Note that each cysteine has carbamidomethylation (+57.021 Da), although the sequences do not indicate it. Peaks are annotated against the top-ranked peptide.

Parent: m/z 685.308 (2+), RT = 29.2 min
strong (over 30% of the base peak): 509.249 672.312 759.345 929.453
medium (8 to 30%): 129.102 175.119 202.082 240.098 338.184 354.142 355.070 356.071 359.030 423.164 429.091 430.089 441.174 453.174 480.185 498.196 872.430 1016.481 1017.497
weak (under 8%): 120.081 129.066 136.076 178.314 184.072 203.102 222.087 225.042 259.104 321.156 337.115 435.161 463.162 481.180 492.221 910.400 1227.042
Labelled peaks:
ion	m/z
imm. Y	136.076
y1	175.119
NS-H2O internal	184.072
NS internal	202.082
b2-H2O	222.087
b2	240.098
NSG internal	259.104
y2-NH3	321.156
b3-NH3	337.115
y2	338.184
b3	354.142
b4-H2O	423.164
b4	441.174
b5-H2O	480.185
y4-NH3	492.221
b5	498.196
y4	509.249
y5	672.312
y6	759.345
y7	872.430
y8	929.453
y9	1016.481
Interpretation: [-17.0265]-QQNSGLSYGNYR - 99%
Backbone bonds with an ion: 9 of 11; Measured neutral mass: 1368.601 Da

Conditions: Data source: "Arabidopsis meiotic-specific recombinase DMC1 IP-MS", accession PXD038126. Species sampled: Arabidopsis thaliana. The study searched for regulators of the meiotic recombinase DMC1 stability in Arabidopsis by anti-FLAG immunoprecipitation-mass spectrometry of DMC1-FLAG transgenic plants, with empty-vector (FLAG) plants used to remove background interactors. Candidate interactors were analysed for GO enrichment and DMC1 ubiquitination sites were mapped. The sample: treatment: anti-FLAG immunoprecipitation. Proteins were digested with trypsin. Instrument: Orbitrap Fusion Lumos; fragmentation: HCD.